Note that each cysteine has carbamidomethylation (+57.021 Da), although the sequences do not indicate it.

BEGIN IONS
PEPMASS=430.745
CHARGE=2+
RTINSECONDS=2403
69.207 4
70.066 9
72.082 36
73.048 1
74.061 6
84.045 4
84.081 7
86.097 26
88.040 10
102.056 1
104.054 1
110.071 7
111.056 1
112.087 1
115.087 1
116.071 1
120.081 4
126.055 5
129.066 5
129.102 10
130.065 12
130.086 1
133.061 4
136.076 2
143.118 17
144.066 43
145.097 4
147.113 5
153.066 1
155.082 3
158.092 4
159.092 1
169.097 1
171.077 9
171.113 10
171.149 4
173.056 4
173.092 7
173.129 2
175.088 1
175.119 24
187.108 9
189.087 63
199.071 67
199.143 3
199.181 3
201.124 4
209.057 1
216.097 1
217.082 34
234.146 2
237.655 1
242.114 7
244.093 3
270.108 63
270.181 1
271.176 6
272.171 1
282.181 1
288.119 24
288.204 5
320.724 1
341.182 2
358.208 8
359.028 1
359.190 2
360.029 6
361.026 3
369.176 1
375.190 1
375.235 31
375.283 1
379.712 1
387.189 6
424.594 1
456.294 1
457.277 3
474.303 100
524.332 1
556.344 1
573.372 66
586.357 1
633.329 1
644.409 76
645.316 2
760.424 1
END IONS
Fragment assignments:
- 175.119: y1 +R
- 288.204: y2 +L
- 375.235: y3 +S
- 474.303: y4 +V
- 237.655: y4++
- 573.372: y5 +V
- 644.409: y6 +A
- 217.082: b2 +DT
- 288.119: b3 +A
- 387.189: b4 +V
- 158.092: y1-NH3
- 271.176: y2-NH3
- 358.208: y3-NH3
- 456.294: y4-H2O
- 457.277: y4-NH3
- 556.344: y5-NH3
- 199.071: b2-H2O
- 270.108: b3-H2O
- 369.176: b4-H2O
- 88.040: a1
- 189.087: a2
- 359.190: a4
- 143.118: int. AV-CO
- 145.097: int. TA-CO
- 155.082: int. TA-H2O
- 169.097: int. VS-H2O
- 171.113: int. AV
- 171.149: int. VV-CO
- 173.092: int. TA
- 173.129: int. SL-CO
- 187.108: int. VS
- 199.143: int. VV
- 201.124: int. SL
- 270.181: int. AVV
- 72.082: immonium V
- 74.061: immonium T
- 86.097: immonium L/I
- 112.087: immonium R-NH3
Interpretation: DTAVVSLR, probability 0.99
Modifications: none
Neutral mass: 859.475 Da
Stretches of unproven order: D1-T2

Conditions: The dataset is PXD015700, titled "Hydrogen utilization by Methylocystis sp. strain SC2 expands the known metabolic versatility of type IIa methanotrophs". Organism(s): Methylocystis hydrogenophila. The proteins underwent trypsin digestion. Tandem mass spectra were obtained on Q Exactive.